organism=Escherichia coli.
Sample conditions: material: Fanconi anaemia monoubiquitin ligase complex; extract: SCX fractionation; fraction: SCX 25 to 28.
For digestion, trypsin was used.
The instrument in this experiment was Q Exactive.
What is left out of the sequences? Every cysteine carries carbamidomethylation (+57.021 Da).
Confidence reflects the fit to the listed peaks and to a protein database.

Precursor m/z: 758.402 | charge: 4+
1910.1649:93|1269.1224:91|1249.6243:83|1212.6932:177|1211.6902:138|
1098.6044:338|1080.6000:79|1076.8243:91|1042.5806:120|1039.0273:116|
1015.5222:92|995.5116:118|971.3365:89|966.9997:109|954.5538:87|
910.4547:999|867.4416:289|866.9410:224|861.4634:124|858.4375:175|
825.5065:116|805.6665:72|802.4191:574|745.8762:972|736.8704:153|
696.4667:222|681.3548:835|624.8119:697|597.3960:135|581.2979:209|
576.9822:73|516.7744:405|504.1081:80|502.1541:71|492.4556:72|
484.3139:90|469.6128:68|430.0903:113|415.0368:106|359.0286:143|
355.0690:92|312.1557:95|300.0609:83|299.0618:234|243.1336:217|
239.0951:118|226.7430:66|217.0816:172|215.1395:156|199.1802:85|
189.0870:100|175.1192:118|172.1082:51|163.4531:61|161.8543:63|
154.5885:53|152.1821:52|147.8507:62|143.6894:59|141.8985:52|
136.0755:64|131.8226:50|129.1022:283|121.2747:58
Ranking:
#1 KLIELVEESGISELEISEGEESVRISR 99%
Chemical formula: C129H220N34O49
Intensity explained: 70%
Bonds covered: 16 of 26
Organism: Escherichia coli
Observed mass: 3029.579 Da
Labelled peaks:
1910.1649:93 = none|1269.1224:91 = none|1249.6243:83 = none|1212.6932:177 = b11 isotope|1211.6902:138 = b11|
1098.6044:338 = b10|1080.6000:79 = b10-18|1076.8243:91 = none|1042.5806:120 = none|1039.0273:116 = y19(2+)|
1015.5222:92 = y9-17|995.5116:118 = y18(2+)|971.3365:89 = none|966.9997:109 = y17(2+)|954.5538:87 = b8|
910.4547:999 = y16(2+)|867.4416:289 = y15(2+) isotope|866.9410:224 = y15(2+)|861.4634:124 = none|858.4375:175 = none|
825.5065:116 = b7|805.6665:72 = none|802.4191:574 = y14(2+)|745.8762:972 = y13(2+)|736.8704:153 = y13-18(2+)|
696.4667:222 = b6|681.3548:835 = y12(2+)|624.8119:697 = y11(2+)|597.3960:135 = b5|581.2979:209 = y10(2+)|
576.9822:73 = none|516.7744:405 = y9(2+)|504.1081:80 = none|502.1541:71 = none|492.4556:72 = none|
484.3139:90 = b4|469.6128:68 = none|430.0903:113 = none|415.0368:106 = none|359.0286:143 = none|
355.0690:92 = none|312.1557:95 = none|300.0609:83 = none|299.0618:234 = none|243.1336:217 = internal-IE|
239.0951:118 = none|226.7430:66 = none|217.0816:172 = internal-ES|215.1395:156 = internal-IE-28|199.1802:85 = none|
189.0870:100 = internal-ES-28|175.1192:118 = y1|172.1082:51 = none|163.4531:61 = none|161.8543:63 = none|
154.5885:53 = none|152.1821:52 = none|147.8507:62 = none|143.6894:59 = none|141.8985:52 = none|
136.0755:64 = none|131.8226:50 = none|129.1022:283 = none|121.2747:58 = none